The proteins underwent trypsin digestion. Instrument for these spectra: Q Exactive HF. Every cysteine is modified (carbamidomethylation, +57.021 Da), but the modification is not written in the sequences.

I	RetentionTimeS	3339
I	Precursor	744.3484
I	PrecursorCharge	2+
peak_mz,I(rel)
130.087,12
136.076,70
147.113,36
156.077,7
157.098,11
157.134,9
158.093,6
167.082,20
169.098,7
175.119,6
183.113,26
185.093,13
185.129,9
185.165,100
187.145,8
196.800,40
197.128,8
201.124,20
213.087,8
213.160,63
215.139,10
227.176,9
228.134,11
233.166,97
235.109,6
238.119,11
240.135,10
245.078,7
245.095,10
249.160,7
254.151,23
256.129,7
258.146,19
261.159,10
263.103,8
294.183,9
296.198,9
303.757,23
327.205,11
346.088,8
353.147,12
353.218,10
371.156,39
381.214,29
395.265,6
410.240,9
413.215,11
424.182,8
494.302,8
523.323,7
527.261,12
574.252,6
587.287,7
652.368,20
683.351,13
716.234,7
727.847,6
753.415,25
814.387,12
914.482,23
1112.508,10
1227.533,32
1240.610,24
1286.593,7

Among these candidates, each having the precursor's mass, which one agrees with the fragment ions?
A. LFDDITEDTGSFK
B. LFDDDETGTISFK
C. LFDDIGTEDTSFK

B, that is, LFDDDETGTISFK.

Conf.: 0.99
Ion assignments: 130.087 y1-17, 147.113 y1, 233.166 a2, 261.159 b2, 294.183 y2, 346.088 int. DDD, 381.214 y3, 494.302 y4, 652.368 y6, 753.415 y7, 1112.508 y10, 1227.533 y11